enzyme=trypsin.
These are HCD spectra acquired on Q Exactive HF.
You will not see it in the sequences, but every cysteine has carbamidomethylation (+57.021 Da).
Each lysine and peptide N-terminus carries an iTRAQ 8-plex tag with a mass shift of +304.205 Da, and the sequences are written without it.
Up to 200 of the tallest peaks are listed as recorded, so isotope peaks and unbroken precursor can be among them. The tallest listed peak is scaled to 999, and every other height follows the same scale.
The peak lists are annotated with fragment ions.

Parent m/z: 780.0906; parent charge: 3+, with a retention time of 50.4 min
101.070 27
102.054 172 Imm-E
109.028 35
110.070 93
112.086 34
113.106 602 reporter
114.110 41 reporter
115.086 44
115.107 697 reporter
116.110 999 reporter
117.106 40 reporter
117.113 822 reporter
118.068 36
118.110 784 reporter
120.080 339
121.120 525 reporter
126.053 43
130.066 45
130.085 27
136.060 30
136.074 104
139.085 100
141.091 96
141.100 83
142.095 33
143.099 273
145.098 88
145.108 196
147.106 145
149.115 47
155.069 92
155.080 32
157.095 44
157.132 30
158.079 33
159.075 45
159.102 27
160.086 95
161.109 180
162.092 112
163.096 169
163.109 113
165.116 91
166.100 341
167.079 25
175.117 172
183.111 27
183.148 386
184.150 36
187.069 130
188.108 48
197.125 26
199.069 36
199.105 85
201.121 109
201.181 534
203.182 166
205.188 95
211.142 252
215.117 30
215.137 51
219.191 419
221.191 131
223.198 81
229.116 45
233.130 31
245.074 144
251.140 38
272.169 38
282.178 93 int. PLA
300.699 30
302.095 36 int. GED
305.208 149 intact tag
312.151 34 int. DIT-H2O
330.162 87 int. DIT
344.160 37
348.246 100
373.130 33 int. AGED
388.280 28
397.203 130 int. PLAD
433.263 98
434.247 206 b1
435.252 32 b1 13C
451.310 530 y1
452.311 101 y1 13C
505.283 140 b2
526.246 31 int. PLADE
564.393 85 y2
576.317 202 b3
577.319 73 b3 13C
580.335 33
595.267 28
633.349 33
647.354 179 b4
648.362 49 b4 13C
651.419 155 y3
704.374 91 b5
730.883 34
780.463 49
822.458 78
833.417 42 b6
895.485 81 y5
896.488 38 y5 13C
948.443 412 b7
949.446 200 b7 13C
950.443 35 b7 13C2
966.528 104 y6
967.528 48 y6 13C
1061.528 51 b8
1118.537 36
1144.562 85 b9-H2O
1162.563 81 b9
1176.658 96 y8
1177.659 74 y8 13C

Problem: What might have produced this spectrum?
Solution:
1. EAAAGEDITPLADESIK (confident)

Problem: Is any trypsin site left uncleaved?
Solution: No missed cleavages.

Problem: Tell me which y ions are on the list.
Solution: y1, y2, y3, y5, y6 and y8.

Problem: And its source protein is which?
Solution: A-kinase anchor protein 200 (Akap200, Q9VLL3), residues 103 to 119.